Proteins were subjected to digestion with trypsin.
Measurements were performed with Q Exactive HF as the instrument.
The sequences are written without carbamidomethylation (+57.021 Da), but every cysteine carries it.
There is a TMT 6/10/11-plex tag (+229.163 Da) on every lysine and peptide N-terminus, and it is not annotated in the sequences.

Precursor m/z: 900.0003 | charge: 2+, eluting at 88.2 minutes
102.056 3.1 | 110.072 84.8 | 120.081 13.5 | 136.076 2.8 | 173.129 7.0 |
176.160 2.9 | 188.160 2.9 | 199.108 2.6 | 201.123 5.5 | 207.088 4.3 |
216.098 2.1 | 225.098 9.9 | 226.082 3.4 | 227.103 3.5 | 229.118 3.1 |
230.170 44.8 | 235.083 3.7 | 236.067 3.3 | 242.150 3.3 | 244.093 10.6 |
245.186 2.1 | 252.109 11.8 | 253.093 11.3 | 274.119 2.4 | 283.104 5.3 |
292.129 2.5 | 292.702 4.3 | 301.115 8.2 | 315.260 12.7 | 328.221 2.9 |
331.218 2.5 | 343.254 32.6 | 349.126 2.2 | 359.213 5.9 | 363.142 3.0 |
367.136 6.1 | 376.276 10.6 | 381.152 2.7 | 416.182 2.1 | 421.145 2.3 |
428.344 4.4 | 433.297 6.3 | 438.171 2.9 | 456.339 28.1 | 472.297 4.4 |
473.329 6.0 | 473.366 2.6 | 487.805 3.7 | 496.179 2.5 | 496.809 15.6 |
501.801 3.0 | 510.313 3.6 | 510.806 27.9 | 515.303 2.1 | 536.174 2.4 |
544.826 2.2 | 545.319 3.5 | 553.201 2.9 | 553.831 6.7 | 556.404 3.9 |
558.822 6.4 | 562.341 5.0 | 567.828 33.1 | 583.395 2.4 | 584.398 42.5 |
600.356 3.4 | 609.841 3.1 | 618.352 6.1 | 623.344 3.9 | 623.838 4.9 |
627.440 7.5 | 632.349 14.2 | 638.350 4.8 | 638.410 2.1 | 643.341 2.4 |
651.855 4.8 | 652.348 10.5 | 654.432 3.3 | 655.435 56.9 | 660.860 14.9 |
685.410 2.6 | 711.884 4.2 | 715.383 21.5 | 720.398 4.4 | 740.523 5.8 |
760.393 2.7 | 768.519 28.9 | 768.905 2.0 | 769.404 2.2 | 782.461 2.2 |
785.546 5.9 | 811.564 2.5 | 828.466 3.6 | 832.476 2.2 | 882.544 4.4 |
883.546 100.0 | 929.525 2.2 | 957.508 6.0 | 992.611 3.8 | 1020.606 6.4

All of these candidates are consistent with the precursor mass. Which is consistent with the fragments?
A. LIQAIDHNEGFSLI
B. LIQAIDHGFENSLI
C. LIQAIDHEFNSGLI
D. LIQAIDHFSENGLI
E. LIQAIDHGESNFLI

LIQAIDHNEGFSLI, listed as A. The b and y ion matches total 12 for A, 9 for B, 9 for C, 9 for D and 9 for E.

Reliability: very strong, 99%
Annotated peaks: 102.056 -> immonium E, 110.072 -> immonium H, 120.081 -> immonium F, 173.129 -> internal SL-CO, 201.123 -> internal SL, 216.098 -> internal NE-CO, 225.098 -> internal DH-CO, 226.082 -> internal NE-H2O, 229.118 -> internal ID, 230.170 -> cleaved tag, 242.150 -> internal IQ, 244.093 -> internal NE, 245.186 -> y2, 252.109 -> internal HN, 253.093 -> internal DH, 274.119 -> internal GFS-H2O, 283.104 -> internal NEG-H2O, 292.129 -> internal GFS, 301.115 -> internal NEG, 315.260 -> a1, 343.254 -> b1, 363.142 -> internal HNE-H2O, 367.136 -> internal DHN, 381.152 -> internal HNE, 428.344 -> a2, 438.171 -> internal HNEG, 456.339 -> b2, 496.179 -> internal DHNE, 501.801 -> b7-H2O^2, 510.806 -> b7^2, 556.404 -> a3, 558.822 -> b8-H2O^2, 567.828 -> b8^2, 584.398 -> b3, 623.344 -> b9-H2O^2, 623.838 -> b9-NH3^2, 627.440 -> a4, 632.349 -> b9^2, 638.410 -> b4-NH3, 651.855 -> b10-H2O^2, 652.348 -> b10-NH3^2, 655.435 -> b4, 660.860 -> b10^2, 740.523 -> a5, 768.519 -> b5, 768.905 -> b12-H2O^2, 769.404 -> b12-NH3^2, 883.546 -> b6, 992.611 -> a7, 1020.606 -> b7